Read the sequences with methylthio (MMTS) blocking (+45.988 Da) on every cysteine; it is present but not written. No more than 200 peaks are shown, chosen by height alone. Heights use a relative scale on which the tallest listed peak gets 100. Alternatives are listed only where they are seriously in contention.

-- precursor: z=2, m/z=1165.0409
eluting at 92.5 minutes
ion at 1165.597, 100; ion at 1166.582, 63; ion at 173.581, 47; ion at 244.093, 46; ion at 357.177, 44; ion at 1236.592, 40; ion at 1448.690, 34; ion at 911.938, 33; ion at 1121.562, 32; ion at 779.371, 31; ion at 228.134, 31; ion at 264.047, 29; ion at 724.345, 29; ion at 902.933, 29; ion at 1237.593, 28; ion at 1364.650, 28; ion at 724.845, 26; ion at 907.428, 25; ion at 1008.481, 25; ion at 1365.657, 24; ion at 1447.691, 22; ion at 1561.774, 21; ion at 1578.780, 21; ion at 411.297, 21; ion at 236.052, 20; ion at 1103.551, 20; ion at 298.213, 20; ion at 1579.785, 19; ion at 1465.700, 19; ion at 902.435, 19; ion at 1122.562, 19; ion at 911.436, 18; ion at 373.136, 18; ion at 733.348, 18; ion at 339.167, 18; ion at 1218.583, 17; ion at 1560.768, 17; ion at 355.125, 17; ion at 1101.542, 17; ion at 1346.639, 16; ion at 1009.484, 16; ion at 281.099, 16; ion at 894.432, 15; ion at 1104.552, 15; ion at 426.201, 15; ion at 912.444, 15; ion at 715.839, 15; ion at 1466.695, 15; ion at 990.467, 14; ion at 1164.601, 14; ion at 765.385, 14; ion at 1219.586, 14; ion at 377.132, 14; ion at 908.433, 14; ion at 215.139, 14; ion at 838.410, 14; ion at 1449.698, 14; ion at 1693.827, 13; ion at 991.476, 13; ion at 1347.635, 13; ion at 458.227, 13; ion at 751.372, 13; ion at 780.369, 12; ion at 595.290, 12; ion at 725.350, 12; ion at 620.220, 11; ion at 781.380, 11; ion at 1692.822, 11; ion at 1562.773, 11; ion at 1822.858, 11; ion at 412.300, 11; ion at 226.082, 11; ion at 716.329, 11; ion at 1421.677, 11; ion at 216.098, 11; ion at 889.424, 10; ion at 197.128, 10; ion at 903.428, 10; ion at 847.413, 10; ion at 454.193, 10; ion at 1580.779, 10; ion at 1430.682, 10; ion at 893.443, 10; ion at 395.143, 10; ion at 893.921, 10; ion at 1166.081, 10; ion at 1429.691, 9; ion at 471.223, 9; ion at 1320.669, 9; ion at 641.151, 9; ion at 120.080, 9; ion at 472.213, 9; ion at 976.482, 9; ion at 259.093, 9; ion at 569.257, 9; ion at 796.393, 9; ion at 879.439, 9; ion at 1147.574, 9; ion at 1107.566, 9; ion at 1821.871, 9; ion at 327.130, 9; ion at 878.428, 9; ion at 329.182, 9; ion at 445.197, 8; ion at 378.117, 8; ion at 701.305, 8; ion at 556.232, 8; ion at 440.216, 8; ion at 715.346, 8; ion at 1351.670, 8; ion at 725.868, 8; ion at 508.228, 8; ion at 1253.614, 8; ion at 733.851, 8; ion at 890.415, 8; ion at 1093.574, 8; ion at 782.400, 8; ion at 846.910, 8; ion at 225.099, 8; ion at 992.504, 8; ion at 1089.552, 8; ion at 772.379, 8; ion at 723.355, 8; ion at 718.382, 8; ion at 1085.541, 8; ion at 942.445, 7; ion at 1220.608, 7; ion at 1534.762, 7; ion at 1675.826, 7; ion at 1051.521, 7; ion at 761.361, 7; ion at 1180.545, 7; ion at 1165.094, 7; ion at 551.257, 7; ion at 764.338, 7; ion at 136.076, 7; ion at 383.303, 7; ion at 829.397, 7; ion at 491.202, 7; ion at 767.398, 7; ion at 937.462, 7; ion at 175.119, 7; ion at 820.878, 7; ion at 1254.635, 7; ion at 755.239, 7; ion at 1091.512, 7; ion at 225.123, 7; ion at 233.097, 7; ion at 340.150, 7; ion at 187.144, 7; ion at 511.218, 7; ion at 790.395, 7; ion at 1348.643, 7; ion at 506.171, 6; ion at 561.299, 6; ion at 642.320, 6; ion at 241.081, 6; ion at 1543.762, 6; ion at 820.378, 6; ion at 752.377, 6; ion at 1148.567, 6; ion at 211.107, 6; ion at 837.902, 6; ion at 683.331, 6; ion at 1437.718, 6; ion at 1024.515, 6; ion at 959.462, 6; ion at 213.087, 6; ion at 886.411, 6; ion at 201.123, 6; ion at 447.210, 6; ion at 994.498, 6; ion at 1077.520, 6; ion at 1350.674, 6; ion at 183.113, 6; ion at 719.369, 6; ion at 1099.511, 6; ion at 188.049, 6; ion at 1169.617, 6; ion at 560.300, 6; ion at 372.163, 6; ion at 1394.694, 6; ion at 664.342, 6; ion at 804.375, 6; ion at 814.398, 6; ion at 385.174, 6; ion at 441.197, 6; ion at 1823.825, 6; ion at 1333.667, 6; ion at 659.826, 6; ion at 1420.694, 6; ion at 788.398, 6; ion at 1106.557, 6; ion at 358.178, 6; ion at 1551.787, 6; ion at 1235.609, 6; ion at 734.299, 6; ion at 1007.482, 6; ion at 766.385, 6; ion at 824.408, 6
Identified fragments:
281.099	y2 +CI
395.143	y3 +N
508.228	y4 +L
259.093	b2 +EE
373.136	b3 +N
779.371	b7
907.428	b8 +Q
1008.481	b9 +T
1121.562	b10 +L
1236.592	b11 +D
1364.650	b12 +Q
1465.700	b13 +T
733.348	b13 2+
1578.780	b14 +L
1692.822	b15 +N
846.910	b15 2+
1821.871	b16 +E
911.436	b16 2+
1099.511	b19 2+ +LNC
377.132	y3-H2O
378.117	y3-NH3
491.202	y4-NH3
1091.512	y19-H2O 2+
241.081	b2-H2O
355.125	b3-H2O
454.193	b4-H2O
511.218	b5-H2O
761.361	b7-H2O
889.424	b8-H2O
990.467	b9-H2O
1103.551	b10-H2O
1218.583	b11-H2O
1346.639	b12-H2O
1447.691	b13-H2O
724.345	b13-H2O 2+
1560.768	b14-H2O
837.902	b15-H2O 2+
838.410	b15-NH3 2+
902.435	b16-H2O 2+
902.933	b16-NH3 2+
959.462	b17-NH3 2+
751.372	a7
879.439	a8
187.144	int(TL-CO)
197.128	int(TL-H2O)
215.139	int(TL)
216.098	int(EN-CO)
226.082	int(EN-H2O)
228.134	int(LN)
236.052	int(NC-CO)
244.093	int(EN)
264.047	int(NC)
329.182	int(TLN)
357.177	int(LDQ)
458.227	int(QTLD)
471.223	int(NELN)
358.178	int(LDQ) isotope
724.845	b13-H2O 2+ isotope
725.350	b13-H2O 2+ 2nd isotope
733.851	b13 2+ isotope
752.377	a7 isotope
780.369	b7 isotope
847.413	b15 2+ isotope
903.428	b16-NH3 2+ isotope
908.433	b8 isotope
911.938	b16 2+ isotope
912.444	b16 2+ 2nd isotope
991.476	b9-H2O isotope
1009.484	b9 isotope
1104.552	b10-H2O isotope
1122.562	b10 isotope
1219.586	b11-H2O isotope
1237.593	b11 isotope
1347.635	b12-H2O isotope
1348.643	b12-H2O 2nd isotope
1365.657	b12 isotope
1448.690	b13-H2O isotope
1449.698	b13-H2O 2nd isotope
1466.695	b13 isotope
1561.774	b14-H2O isotope
1562.773	b14-H2O 2nd isotope
1579.785	b14 isotope
1580.779	b14 2nd isotope
1693.827	b15 isotope
Sequence: EENVGLHQTLDQTLNELNCI
Probability: 99%
Molecular formula: C96H157N27O36S2; Calculated monoisotopic mass: 2328.0726 Da; Mass error: -2.3 ppm; Bond coverage: 15 of 19; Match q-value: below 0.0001; Protein match: Tropomyosin alpha-4 chain (Tpm4, Q6IRU2); Position in protein: 229-248; Taxon: Mus musculus; Measured neutral mass: 2328.067 Da

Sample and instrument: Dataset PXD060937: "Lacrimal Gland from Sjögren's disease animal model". The sample analysed here came from Mus musculus. Recorded for this sample: material: lacrimal gland; strain: NOR/LtJ (NOD-derived); health: Sjögren's disease model (dry eye); time: 38 weeks of age; extract: urea lysate, S-Trap tryptic digest. Proteins were digested with trypsin. Mass spectrometer: Orbitrap Fusion ETD. Fragmentation method: HCD.